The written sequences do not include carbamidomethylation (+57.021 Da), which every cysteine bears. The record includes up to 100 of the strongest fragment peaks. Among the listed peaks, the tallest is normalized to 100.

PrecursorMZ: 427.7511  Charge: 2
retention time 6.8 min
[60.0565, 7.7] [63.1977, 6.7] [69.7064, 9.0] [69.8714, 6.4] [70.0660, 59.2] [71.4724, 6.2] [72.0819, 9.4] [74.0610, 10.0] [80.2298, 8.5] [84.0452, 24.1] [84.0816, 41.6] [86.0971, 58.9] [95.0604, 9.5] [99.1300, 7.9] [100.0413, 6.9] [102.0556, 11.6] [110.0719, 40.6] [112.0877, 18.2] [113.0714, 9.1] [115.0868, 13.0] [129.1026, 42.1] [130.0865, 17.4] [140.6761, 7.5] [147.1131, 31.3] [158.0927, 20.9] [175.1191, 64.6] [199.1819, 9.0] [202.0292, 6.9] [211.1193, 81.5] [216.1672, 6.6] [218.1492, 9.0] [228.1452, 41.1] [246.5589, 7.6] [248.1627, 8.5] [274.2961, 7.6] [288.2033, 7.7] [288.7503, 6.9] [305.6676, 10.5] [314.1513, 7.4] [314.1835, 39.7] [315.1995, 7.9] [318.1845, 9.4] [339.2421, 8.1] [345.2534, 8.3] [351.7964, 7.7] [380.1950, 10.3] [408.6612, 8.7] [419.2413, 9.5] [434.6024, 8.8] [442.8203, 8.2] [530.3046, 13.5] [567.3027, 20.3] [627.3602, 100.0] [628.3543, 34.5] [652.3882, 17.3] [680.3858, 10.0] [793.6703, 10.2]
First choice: ARPNQIR
Certainty: 90%
Mods: none
Error: -0.7 ppm
Cleavages seen: 4 of 6
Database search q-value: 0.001
Residues the ladder does not order: A1-R2, N4-Q5
Annotation: 70.0660 [immonium P]; 84.0452 [immonium Q-NH3]; 86.0971 [immonium L/I]; 112.0877 [immonium R-NH3]; 158.0927 [y1-NH3]; 175.1191 [y1]; 211.1193 [b2-NH3]; 228.1452 [b2]; 288.2033 [y2]; 305.6676 [y5-NH3++]; 314.1835 [y5++]; 419.2413 [prec-NH3++]; 530.3046 [y4]; 567.3027 [b5]; 627.3602 [y5]; 652.3882 [a6]; 680.3858 [b6]

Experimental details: The proteins were cleaved with trypsin. Fragmented using HCD.